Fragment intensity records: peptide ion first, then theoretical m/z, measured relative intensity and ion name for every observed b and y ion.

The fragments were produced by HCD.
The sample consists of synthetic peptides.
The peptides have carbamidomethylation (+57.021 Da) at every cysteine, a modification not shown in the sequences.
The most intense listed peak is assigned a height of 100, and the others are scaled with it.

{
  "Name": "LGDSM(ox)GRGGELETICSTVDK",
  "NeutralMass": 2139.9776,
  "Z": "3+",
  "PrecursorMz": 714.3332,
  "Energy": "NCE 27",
  "ms2": [[147.113, 25, "y1"], [171.113, 19, "b2"], [262.140, 19, "y2"], [286.140, 22, "b3"], [361.208, 9, "y3"], [411.705, 17, "y7++"], [488.711, 34, "b10++"], [545.253, 23, "b11++"], [549.288, 26, "y5"], [609.775, 24, "b12++"], [660.298, 34, "b13++"], [704.835, 31, "y13++"], [709.319, 100, "y6"], [811.396, 29, "y15++"], [822.403, 42, "y7"], [884.914, 12, "y16++"], [923.450, 69, "y8"], [928.430, 38, "y17++"], [976.415, 32, "b10"], [985.943, 55, "y18++"], [1014.454, 98, "y19++"], [1052.493, 37, "y9"], [1089.499, 20, "b11"], [1165.577, 9, "y10"], [1218.542, 19, "b12"], [1319.590, 9, "b13"]]
}

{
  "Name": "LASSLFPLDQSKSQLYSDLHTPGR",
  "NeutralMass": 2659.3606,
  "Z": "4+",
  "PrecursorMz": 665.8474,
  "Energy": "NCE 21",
  "ms2": [[175.119, 1, "y1"], [185.128, 38, "b2"], [272.160, 7, "b3"], [284.154, 1, "y5++"], [329.193, 1, "y3"], [340.696, 4, "y6++"], [359.193, 5, "b4"], [430.241, 2, "y4"], [472.277, 9, "b5"], [567.300, 3, "y5"], [572.960, 2, "y15+++"], [611.303, 2, "y16+++"], [619.345, 6, "b6"], [643.828, 2, "y11++"], [648.997, 2, "y17+++"], [681.348, 67, "y18+++"], [730.371, 86, "y19+++"], [744.383, 4, "b20+++"], [768.066, 16, "y20+++"], [795.411, 5, "y7"], [797.076, 17, "y21+++"], [810.416, 3, "b22+++"], [826.087, 100, "y22+++"], [849.766, 19, "y23+++"], [1021.519, 8, "y18++"]]
}

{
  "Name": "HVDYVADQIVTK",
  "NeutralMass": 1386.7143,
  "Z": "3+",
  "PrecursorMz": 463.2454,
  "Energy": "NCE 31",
  "ms2": [[147.113, 20, "y1"], [237.135, 19, "b2"], [248.160, 30, "y2"], [307.650, 3, "b5++"], [343.169, 2, "b6++"], [347.229, 24, "y3"], [352.162, 29, "b3"], [387.721, 1, "y7++"], [460.313, 15, "y4"], [515.225, 100, "b4"], [588.372, 13, "y5"], [614.293, 38, "b5"], [685.330, 7, "b6"], [703.398, 29, "y6"], [774.436, 40, "y7"], [800.357, 3, "b7"], [928.416, 5, "b8"]]
}

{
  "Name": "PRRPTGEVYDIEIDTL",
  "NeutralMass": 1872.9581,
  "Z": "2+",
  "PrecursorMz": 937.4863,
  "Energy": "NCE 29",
  "ms2": [[233.150, 3, "y2"], [254.161, 2, "b2"], [348.177, 1, "y3"], [410.262, 3, "b3"], [447.251, 1, "b8++"], [461.261, 1, "y4"], [528.783, 3, "b9++"], [586.296, 91, "b10++"], [642.838, 3, "b11++"], [703.387, 4, "y6"], [707.360, 30, "b12++"], [763.902, 8, "b13++"], [794.427, 2, "b7"], [821.415, 100, "b14++"], [871.939, 5, "b15++"], [888.960, 1, "y15++"], [893.495, 1, "b8"], [1171.585, 6, "b10"], [1413.712, 1, "b12"]]
}

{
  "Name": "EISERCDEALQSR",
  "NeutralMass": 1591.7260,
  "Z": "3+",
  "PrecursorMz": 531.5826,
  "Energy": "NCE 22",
  "ms2": [[175.119, 2, "y1"], [195.608, 3, "y3++"], [243.134, 11, "b2"], [252.150, 17, "y4++"], [262.151, 13, "y2"], [287.669, 9, "y5++"], [330.166, 1, "b3"], [352.190, 1, "y6++"], [390.210, 58, "y3"], [409.704, 1, "y7++"], [445.687, 1, "b7++"], [459.209, 1, "b4"], [489.719, 2, "y8++"], [503.294, 51, "y4"], [510.209, 2, "b8++"], [545.727, 3, "b9++"], [567.770, 15, "y9++"], [574.331, 37, "y5"], [602.269, 1, "b10++"], [615.310, 1, "b5"], [632.291, 11, "y10++"], [666.298, 1, "b11++"], [675.807, 100, "y11++"], [703.373, 7, "y6"], [732.349, 2, "y12++"], [818.400, 2, "y7"], [890.367, 1, "b7"], [978.431, 1, "y8"], [1019.410, 1, "b8"], [1090.447, 1, "b9"]]
}

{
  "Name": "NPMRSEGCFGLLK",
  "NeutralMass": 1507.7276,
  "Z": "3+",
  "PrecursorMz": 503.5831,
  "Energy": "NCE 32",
  "ms2": [[147.113, 73, "y1"], [187.144, 3, "y3++"], [260.197, 51, "y2"], [289.189, 18, "y5++"], [369.204, 10, "y6++"], [373.281, 11, "y3"], [386.674, 4, "b7++"], [430.302, 82, "y4"], [577.371, 100, "y5"], [583.803, 29, "y10++"], [586.277, 3, "b5"], [649.323, 78, "y11++"], [697.850, 68, "y12++"], [737.401, 20, "y6"], [794.423, 34, "y7"]]
}

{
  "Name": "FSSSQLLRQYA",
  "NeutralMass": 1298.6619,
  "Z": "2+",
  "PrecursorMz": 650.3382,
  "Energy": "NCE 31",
  "ms2": [[235.108, 39, "b2"], [253.118, 17, "y2"], [524.283, 12, "b9++"], [537.278, 69, "y4"], [650.362, 100, "y5"], [763.446, 86, "y6"], [891.505, 54, "y7"], [919.500, 32, "b8"], [978.537, 63, "y8"], [1047.558, 34, "b9"], [1065.569, 94, "y9"], [1152.601, 45, "y10"]]
}

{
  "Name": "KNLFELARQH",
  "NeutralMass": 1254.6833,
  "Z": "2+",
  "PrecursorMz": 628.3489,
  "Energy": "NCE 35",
  "ms2": [[156.077, 100, "y1"], [243.145, 20, "b2"], [284.135, 5, "y2"], [356.229, 16, "b3"], [440.236, 11, "y3"], [450.738, 6, "y7++"], [486.785, 3, "b8++"], [503.298, 3, "b4"], [507.280, 3, "y8++"], [511.274, 31, "y4"], [550.814, 3, "b9++"], [564.301, 4, "y9++"], [624.358, 39, "y5"], [632.340, 4, "b5"], [745.424, 3, "b6"], [753.400, 64, "y6"], [900.469, 89, "y7"], [972.562, 8, "b8"], [1013.553, 61, "y8"], [1100.621, 9, "b9"], [1127.596, 54, "y9"]]
}

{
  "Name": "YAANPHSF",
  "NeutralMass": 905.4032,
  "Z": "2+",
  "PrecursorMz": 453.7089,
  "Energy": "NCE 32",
  "ms2": [[166.086, 18, "y1"], [235.108, 59, "b2"], [253.118, 13, "y2"], [306.145, 7, "b3"], [390.177, 36, "y3"], [487.230, 100, "y4"], [601.273, 5, "y5"], [654.299, 13, "b6"], [672.310, 46, "y6"], [743.347, 43, "y7"]]
}

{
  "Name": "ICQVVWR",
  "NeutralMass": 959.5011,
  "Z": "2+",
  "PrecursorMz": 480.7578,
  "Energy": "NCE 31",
  "ms2": [[175.119, 12, "y1"], [274.122, 27, "b2"], [361.198, 22, "y2"], [402.181, 6, "b3"], [424.216, 18, "y6++"], [460.267, 29, "y3"], [501.249, 2, "b4"], [559.335, 39, "y4"], [687.394, 100, "y5"], [847.424, 65, "y6"]]
}

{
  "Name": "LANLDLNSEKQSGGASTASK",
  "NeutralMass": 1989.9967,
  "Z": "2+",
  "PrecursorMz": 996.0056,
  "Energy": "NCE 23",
  "ms2": [[234.145, 67, "y2"], [299.171, 29, "b3"], [305.182, 21, "y3"], [406.230, 22, "y4"], [412.255, 28, "b4"], [493.262, 32, "y5"], [527.282, 75, "b5"], [678.342, 24, "y8"], [732.868, 77, "y15++"], [765.374, 59, "y9"], [790.382, 27, "y16++"], [893.432, 55, "y10"], [903.945, 100, "y18++"], [922.953, 29, "b19++"], [939.464, 21, "y19++"], [970.484, 26, "b9"], [1021.527, 56, "y11"], [1150.570, 24, "y12"], [1237.602, 59, "y13"], [1313.670, 23, "b12"], [1351.645, 31, "y14"]]
}

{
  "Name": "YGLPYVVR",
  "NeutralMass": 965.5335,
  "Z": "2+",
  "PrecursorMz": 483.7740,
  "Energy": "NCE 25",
  "ms2": [[175.119, 1, "y1"], [221.092, 24, "b2"], [274.187, 1, "y2"], [317.190, 41, "y5++"], [334.176, 10, "b3"], [373.256, 3, "y3"], [373.732, 9, "y6++"], [431.229, 1, "b4"], [536.319, 6, "y4"], [633.372, 100, "y5"], [693.361, 1, "b6"], [746.456, 4, "y6"], [803.477, 11, "y7"]]
}

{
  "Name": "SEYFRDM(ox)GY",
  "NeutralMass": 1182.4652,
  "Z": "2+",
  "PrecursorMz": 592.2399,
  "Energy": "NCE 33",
  "ms2": [[182.081, 28, "y1"], [217.082, 88, "b2"], [239.103, 19, "y2"], [380.145, 9, "b3"], [386.138, 3, "y3"], [484.203, 6, "y7++"], [501.165, 2, "y4"], [657.266, 29, "y5"], [683.315, 7, "b5"], [798.342, 15, "b6"], [804.334, 79, "y6"], [945.377, 10, "b7"], [967.398, 100, "y7"], [1002.399, 9, "b8"], [1096.440, 2, "y8"]]
}

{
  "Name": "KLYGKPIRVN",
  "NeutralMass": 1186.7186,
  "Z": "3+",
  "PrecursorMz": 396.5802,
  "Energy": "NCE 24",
  "ms2": [[133.061, 3, "y1"], [232.129, 1, "y2"], [242.186, 4, "b2"], [295.687, 10, "b5++"], [299.687, 100, "y5++"], [344.213, 3, "b6++"], [363.735, 3, "y6++"], [388.230, 11, "y3"], [392.245, 8, "y7++"], [400.755, 1, "b7++"], [405.250, 6, "b3"], [462.271, 12, "b4"], [473.777, 54, "y8++"], [478.806, 1, "b8++"], [501.314, 12, "y4"], [528.340, 1, "b9++"], [530.319, 62, "y9++"], [590.366, 18, "b5"], [598.367, 64, "y5"], [726.462, 1, "y6"], [783.484, 3, "y7"]]
}